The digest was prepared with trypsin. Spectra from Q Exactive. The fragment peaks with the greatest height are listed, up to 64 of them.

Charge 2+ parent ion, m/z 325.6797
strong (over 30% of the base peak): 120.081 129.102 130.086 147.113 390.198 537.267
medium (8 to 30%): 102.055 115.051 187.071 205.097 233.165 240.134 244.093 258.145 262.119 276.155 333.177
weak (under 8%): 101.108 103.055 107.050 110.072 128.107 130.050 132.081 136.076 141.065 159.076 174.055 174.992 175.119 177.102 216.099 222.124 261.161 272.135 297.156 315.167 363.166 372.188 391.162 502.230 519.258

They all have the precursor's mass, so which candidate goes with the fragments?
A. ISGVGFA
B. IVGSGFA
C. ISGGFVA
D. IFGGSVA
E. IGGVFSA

Answer: D
Matched b and y ions by option: 2 for A, 1 for B, 3 for C, 5 for D and 1 for E.

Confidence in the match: 95%
Interpreted peaks: 120.081 (F immonium) | 390.198 (y5) | 537.267 (y6) | 233.165 (a2) | 262.119 (internal FGG) | 333.177 (y4) | 258.145 (y3-H2O) | 205.097 (internal FG) | 276.155 (y3) | 115.051 (internal GG) | 177.102 (internal FG-CO) | 372.188 (y5-H2O) | 315.167 (y4-H2O) | 519.258 (y6-H2O) | 261.161 (b2)